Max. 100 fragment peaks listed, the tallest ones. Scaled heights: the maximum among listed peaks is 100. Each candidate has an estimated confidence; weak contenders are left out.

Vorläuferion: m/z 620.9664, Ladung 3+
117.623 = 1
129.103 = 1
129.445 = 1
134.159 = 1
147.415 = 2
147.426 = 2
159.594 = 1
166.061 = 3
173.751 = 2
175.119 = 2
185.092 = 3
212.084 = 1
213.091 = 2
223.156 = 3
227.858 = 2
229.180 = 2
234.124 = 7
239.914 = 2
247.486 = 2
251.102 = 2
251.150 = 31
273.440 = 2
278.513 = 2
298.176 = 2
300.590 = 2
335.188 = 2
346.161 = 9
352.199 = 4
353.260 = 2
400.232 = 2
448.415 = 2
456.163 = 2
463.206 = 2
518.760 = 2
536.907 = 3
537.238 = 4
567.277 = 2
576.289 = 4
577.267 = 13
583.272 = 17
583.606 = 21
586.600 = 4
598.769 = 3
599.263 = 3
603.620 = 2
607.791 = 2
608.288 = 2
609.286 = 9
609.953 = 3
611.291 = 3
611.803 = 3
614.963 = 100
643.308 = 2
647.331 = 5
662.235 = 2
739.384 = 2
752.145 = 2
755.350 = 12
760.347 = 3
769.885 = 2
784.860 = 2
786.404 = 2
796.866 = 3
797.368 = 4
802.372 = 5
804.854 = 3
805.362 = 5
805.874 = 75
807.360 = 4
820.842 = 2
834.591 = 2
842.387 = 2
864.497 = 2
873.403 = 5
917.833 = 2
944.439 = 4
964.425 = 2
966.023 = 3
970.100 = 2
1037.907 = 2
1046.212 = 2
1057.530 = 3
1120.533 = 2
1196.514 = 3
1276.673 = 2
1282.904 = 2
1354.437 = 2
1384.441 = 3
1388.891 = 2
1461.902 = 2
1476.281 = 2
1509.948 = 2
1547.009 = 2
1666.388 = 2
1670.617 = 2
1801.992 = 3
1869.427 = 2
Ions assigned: y1+ 175.119, y3+ 463.206, y4+ 576.289, y5+ 647.331, y6+ 807.360, y9+ 1196.514, y9++ 598.769, y12++ 755.350, y13++ 805.874, y14+++ 583.272, b2+ 251.150, b3+ 352.199, b10++ 607.791, b11++ 643.308, y13-H2O++ 796.866, y13-NH3++ 797.368, b9-H2O++ 518.760, b10-NH3++ 599.263, a2+ 223.156, precursor-H2O+++ 614.963, y14+++ 13C 583.606, b10++ 13C 608.288
Top hit: LHTGQKPYEC(cam)AIC(cam)QR 99%
Mods: carbamidomethylation on C10 and carbamidomethylation on C13 | Calculated mass: 1859.8771 Da | Precursor error: +0.2 ppm | Share of listed intensity explained: 60% | Observed mass: 1859.877 Da | Order not fixed by the main ion series: G4-K6, P7-E9, C13-Q14

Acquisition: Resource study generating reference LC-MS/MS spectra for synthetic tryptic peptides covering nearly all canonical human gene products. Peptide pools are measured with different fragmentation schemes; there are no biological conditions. Experimental condition: run type: standard. The experiment used HCD for fragmentation. The peptides are synthetic standards.